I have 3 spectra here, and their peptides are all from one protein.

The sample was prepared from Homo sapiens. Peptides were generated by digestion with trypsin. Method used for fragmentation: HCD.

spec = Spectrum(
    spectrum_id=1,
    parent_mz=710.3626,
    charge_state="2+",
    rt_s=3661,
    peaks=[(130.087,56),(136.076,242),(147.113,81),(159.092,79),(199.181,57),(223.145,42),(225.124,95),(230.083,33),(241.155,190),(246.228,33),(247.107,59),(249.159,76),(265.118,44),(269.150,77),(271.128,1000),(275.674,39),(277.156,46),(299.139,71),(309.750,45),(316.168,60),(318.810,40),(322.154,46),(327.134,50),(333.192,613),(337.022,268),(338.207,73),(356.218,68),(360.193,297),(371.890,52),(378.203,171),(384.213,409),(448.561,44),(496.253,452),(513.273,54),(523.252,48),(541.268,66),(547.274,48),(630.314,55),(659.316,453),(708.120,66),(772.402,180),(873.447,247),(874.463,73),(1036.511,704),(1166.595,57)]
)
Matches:
  (ac)-DLIYTLYYWK (very strong)
Fragment ions: 130.087 (y1-NH3); 136.076 (Imm-Y); 147.113 (y1); 159.092 (Imm-W); 247.107 (internal YT-H2O); 249.159 (internal IY-CO); 265.118 (internal YT); 271.128 (b2); 277.156 (internal IY); 299.139 (internal YY-CO); 316.168 (y2-NH3); 327.134 (internal YY); 333.192 (y2); 356.218 (a3); 360.193 (internal IYT-H2O); 378.203 (internal IYT); 384.213 (b3); 496.253 (y3); 541.268 (internal YTLY); 547.274 (b4); 630.314 (b5-H2O); 659.316 (y4); 772.402 (y5); 873.447 (y6); 1036.511 (y7)

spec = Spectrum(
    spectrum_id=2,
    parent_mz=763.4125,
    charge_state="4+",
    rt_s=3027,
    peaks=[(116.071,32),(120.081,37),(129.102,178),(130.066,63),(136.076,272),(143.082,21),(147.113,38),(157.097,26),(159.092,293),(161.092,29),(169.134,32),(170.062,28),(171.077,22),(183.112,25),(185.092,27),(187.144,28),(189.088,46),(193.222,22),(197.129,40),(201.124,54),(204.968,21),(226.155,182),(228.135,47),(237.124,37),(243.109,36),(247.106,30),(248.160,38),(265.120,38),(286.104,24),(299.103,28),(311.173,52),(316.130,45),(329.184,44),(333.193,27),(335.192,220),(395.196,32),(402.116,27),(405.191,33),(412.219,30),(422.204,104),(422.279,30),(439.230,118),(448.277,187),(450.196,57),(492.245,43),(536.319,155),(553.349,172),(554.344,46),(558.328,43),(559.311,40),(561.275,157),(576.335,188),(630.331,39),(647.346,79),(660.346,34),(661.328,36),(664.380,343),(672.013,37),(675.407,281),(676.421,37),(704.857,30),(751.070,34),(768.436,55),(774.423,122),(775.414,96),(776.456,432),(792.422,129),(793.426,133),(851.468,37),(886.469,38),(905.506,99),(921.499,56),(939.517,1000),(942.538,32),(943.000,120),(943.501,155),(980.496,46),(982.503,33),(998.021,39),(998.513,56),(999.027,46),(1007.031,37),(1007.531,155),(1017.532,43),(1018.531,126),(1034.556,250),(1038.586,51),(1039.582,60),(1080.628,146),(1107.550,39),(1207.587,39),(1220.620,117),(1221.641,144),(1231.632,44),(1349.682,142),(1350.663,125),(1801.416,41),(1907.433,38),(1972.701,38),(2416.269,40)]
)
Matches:
  STNFKTILEWEPKPVNQVYTVQISTK (very strong)
Fragment ions: 116.071 (y2-NH3²⁺); 120.081 (Imm-F); 129.102 (y1-H2O); 136.076 (Imm-Y); 147.113 (y1); 159.092 (y3-H2O²⁺); 161.092 (a2); 169.134 (internal PV-CO); 171.077 (b2-H2O); 183.112 (internal TV-H2O); 189.088 (b2); 197.129 (internal PV); 201.124 (internal TV); 226.155 (internal PK); 228.135 (internal QV); 237.124 (internal YT-CO); 243.109 (internal NQ); 247.106 (internal YT-H2O); 248.160 (y2); 265.120 (internal YT); 286.104 (b3-NH3); 311.173 (internal PVN); 316.130 (internal EW); 329.184 (internal TVQ); 335.192 (y3); 422.204 (a4); 422.279 (internal PKPV); 439.230 (internal PVNQ); 448.277 (y4); 450.196 (b4); 492.245 (internal QVYT); 536.319 (internal PKPVN); 558.328 (y5-H2O); 559.311 (y5-NH3); 561.275 (b5-NH3); 576.335 (y5); 661.328 (b6-H2O); 664.380 (internal PKPVNQ); 675.407 (y6); 774.423 (b7-H2O); 776.456 (y7); 792.422 (b7); 851.468 (y15²⁺); 905.506 (b8); 921.499 (y8-H2O); 939.517 (y8); 943.000 (b16²⁺); 943.501 (b16²⁺ 13C); 998.021 (b17-H2O²⁺); 998.513 (b17-NH3²⁺); 1007.031 (b17²⁺); 1017.532 (b9-NH3); 1034.556 (b9); 1038.586 (y9); 1039.582 (y9 13C); 1220.620 (b10); 1349.682 (b11)

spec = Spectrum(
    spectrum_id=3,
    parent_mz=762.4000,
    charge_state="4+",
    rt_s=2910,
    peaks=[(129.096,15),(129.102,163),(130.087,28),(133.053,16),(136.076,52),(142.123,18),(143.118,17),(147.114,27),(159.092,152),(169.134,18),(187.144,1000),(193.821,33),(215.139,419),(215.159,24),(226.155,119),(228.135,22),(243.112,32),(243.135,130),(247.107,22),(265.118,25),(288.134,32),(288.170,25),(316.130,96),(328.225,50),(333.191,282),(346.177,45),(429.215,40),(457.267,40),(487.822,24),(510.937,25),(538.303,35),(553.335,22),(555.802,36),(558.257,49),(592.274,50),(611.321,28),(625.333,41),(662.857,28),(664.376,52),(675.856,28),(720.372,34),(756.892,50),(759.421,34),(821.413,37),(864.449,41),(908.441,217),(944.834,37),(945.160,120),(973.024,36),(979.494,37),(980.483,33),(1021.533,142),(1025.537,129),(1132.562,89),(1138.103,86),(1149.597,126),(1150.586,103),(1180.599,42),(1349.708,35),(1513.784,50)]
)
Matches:
  TILEWEPKPVNQVYTVQISTKSGDWK (very strong)
Fragment ions: 129.102 (y1-H2O); 130.087 (y1-NH3); 136.076 (Imm-Y); 147.114 (y1); 159.092 (Imm-W); 187.144 (a2); 215.139 (b2); 226.155 (internal PK); 228.135 (internal QV); 243.135 (internal LE); 247.107 (internal YT-H2O); 265.118 (internal YT); 288.134 (internal EW-CO); 316.130 (internal EW); 328.225 (b3); 333.191 (y2); 429.215 (internal LEW); 457.267 (b4); 538.303 (internal PVNQV); 558.257 (internal LEWE); 592.274 (y5); 625.333 (b5-H2O); 664.376 (internal PKPVNQ); 720.372 (y6); 756.892 (y13²⁺); 821.413 (y7); 908.441 (y8); 944.834 (y24³⁺); 945.160 (y24³⁺ 13C); 1021.533 (y9); 1025.537 (y18²⁺); 1132.562 (y10-NH3); 1138.103 (y20²⁺); 1149.597 (y10); 1349.708 (y12)

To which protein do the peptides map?
Tissue factor (F3, P13726).

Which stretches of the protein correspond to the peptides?
STNFKTILEWEPKPVNQVYTVQISTK (48-73), TILEWEPKPVNQVYTVQISTKSGDWK (53-78), DLIYTLYYWK (182-191).

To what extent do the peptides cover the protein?
The peptides include 41 of the 295 residues of the protein (14%).